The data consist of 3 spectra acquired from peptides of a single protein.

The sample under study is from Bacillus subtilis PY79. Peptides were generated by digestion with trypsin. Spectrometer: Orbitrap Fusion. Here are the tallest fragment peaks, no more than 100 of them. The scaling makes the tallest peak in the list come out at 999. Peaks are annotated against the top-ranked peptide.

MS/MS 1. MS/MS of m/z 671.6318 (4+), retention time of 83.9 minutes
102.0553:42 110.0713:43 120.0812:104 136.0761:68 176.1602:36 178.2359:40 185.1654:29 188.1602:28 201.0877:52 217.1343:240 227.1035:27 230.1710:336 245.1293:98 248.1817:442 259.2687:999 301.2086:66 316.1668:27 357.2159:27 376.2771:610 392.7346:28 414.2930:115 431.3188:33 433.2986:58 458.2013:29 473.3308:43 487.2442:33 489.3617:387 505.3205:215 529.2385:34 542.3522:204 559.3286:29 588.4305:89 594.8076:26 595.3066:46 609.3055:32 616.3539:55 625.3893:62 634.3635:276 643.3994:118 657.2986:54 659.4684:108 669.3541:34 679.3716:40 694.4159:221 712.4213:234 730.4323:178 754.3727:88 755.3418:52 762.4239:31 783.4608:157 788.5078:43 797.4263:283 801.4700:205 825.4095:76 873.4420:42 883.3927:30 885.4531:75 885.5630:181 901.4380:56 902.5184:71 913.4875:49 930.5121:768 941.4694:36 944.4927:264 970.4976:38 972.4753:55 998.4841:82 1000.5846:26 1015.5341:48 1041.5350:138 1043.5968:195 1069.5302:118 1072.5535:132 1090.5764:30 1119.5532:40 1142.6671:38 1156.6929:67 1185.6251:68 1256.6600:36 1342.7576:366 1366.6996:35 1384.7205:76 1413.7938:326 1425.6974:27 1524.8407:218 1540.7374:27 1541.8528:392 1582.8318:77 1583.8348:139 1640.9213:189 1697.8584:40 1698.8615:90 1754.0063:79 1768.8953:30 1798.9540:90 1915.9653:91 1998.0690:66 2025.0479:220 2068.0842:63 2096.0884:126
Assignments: 376.2771 is y1+ +K[TMT6plex], 489.3617 is y2+ +I, 588.4305 is y3+ +V, 659.4684 is y4+ +A, 788.5078 is y5+ +E, 885.5630 is y6+ +P, 1000.5846 is y7+ +D, 1156.6929 is y8+ +R, 1342.7576 is y10+ +GE, 1413.7938 is y11+ +A, 1541.8528 is y12+ +Q, 1640.9213 is y13+ +V, 1754.0063 is y14+ +L, 301.2086 is b1+ +[TMT6plex]-A, 414.2930 is b2+ +L, 542.3522 is b3+ +Q, 643.3994 is b4+ +T, 730.4323 is b5+ +S, 801.4700 is b6+ +A, 930.5121 is b7+ +E, 1043.5968 is b8+ +L, 1142.6671 is b9+ +V, 1798.9540 is b15+, 2025.0479 is b17+ +PE, 2096.0884 is b18+ +A, 634.3635 is y9-H2O++, 762.4239 is y12-H2O++, 625.3893 is b4-H2O+, 712.4213 is b5-H2O+, 783.4608 is b6-H2O+, 913.4875 is b7-NH3+, 902.5184 is a7+, 2068.0842 is a18+, 201.0877 is int AE, 227.1035 is int PE, 458.2013 is int GERD, 102.0553 is Imm-E, 230.1710 is cleaved tag
Putative peptide: [TMT6plex]-ALQTSAELVQAGERDPEAVIK[TMT6plex], probability 0.99

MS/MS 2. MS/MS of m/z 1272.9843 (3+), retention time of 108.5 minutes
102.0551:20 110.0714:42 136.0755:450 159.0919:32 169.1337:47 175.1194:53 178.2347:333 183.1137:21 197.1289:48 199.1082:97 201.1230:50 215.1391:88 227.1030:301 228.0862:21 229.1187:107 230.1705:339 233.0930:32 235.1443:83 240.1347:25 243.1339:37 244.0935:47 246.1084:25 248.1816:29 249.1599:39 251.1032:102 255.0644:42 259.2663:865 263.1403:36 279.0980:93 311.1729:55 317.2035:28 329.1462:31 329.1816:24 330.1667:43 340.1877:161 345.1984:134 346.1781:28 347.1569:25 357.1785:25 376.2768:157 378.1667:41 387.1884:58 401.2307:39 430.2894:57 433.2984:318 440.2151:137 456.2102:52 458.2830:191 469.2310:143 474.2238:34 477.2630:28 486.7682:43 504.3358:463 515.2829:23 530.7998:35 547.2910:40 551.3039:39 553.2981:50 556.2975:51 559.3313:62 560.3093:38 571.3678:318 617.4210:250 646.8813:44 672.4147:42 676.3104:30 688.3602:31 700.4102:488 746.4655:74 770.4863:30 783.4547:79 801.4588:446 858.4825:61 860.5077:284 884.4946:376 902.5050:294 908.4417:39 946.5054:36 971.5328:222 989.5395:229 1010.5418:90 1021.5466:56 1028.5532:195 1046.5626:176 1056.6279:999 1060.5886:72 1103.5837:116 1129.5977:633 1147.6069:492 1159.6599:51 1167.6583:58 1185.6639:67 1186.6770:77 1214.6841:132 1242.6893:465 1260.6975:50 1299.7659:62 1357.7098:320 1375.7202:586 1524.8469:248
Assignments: 376.2768 is y1+ +K[TMT6plex], 433.2984 is y2+ +G, 504.3358 is y3+ +A, 617.4210 is y4+ +I, 746.4655 is y5+ +E, 860.5077 is y6+ +N, 1056.6279 is y8+ +PV, 1185.6639 is y9+ +E, 1524.8469 is y12+ +PEL, 345.1984 is b1+ +[TMT6plex]-D, 458.2830 is b2+ +I, 571.3678 is b3+ +I, 700.4102 is b4+ +E, 801.4588 is b5+ +T, 902.5050 is b6+ +T, 989.5395 is b7+ +S, 1046.5626 is b8+ +G, 1147.6069 is b9+ +T, 1260.6975 is b10+ +I, 1375.7202 is b11+ +D, 1167.6583 is y9-H2O+, 783.4547 is b5-H2O+, 884.4946 is b6-H2O+, 971.5328 is b7-H2O+, 1028.5532 is b8-H2O+, 1129.5977 is b9-H2O+, 1242.6893 is b10-H2O+, 1357.7098 is b11-H2O+, 317.2035 is a1+, 430.2894 is a2+, 672.4147 is a4+, 169.1337 is int PV-CO, 197.1289 is int PV, 199.1082 is int PE-CO, 201.1230 is int ID-CO, 215.1391 is int TI, 227.1030 is int PE, 229.1187 is int ID, 233.0930 is int YS-H2O, 235.1443 is int YV-CO, 243.1339 is int IE, 244.0935 is int NE, 246.1084 is int TSG, 251.1032 is int YS, 263.1403 is int YV, 279.0980 is int DY, 311.1729 is int PVN, 330.1667 is int TID, 340.1877 is int PEL, 347.1569 is int TTSG, 357.1785 is int NEI, 378.1667 is int DYV, 387.1884 is int GTID, 440.2151 is int EPVN, 469.2310 is int PELE, 553.2981 is int PVNEI, 102.0551 is Imm-E, 136.0755 is Imm-Y, 230.1705 is cleaved tag, 1186.6770 is y9+ 13C
Putative peptide: [TMT6plex]-DIIETTSGTIDYVELYSYPELEPVNEIAGK[TMT6plex], probability 0.90

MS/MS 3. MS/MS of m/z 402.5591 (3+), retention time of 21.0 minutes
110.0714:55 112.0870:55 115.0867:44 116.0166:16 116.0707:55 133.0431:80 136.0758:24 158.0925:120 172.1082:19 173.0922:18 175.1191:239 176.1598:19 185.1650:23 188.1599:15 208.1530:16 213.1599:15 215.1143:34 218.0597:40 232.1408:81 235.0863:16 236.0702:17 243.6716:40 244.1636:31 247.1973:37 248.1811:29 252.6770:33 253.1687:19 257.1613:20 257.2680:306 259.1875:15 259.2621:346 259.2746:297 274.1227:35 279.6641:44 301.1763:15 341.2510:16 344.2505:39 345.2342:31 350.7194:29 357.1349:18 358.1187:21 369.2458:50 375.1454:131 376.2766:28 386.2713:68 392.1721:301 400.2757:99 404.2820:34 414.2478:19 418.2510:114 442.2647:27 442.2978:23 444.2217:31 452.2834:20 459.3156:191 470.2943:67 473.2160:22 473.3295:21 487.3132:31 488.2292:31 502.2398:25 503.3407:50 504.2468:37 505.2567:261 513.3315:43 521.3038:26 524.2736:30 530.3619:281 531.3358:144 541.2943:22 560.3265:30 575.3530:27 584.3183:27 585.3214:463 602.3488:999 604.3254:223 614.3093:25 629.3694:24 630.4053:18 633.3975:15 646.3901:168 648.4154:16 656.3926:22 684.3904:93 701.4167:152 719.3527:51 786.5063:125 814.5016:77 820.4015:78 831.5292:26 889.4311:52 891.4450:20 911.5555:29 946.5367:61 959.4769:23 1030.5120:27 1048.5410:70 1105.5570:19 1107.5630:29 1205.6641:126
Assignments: 175.1191 is y1+ +R, 232.1408 is y2+ +G, 392.1721 is y3+ +C[Carbamidomethyl], 505.2567 is y4+ +L, 604.3254 is y5+ +V, 719.3527 is y6+ +D, 820.4015 is y7+ +T, 386.2713 is b1+ +[TMT6plex]-R, 244.1636 is b2++ +T, 602.3488 is b3+ +D, 701.4167 is b4+ +V, 814.5016 is b5+ +L, 158.0925 is y1-NH3+, 215.1143 is y2-NH3+, 375.1454 is y3-NH3+, 488.2292 is y4-NH3+, 470.2943 is b2-NH3+, 585.3214 is b3-NH3+, 684.3904 is b4-NH3+, 786.5063 is a5+, 1205.6641 is precursor+, 185.1650 is int VL-CO, 213.1599 is int VL, 218.0597 is int C[Carbamidomethyl]G, 274.1227 is int LC[Carbamidomethyl], 112.0870 is Imm-R-NH3, 133.0431 is Imm-C(cam)
Putative peptide: [TMT6plex]-RTDVLC[Carbamidomethyl]GR, probability 0.99

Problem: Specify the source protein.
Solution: Pantothenate synthetase (panC, P52998).

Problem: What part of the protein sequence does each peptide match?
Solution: RTDVLCGR (112-119), ALQTSAELVQAGERDPEAVIK (205-225), DIIETTSGTIDYVELYSYPELEPVNEIAGK (229-258).

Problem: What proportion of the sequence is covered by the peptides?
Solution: 21%, that is 59 of 286 residues.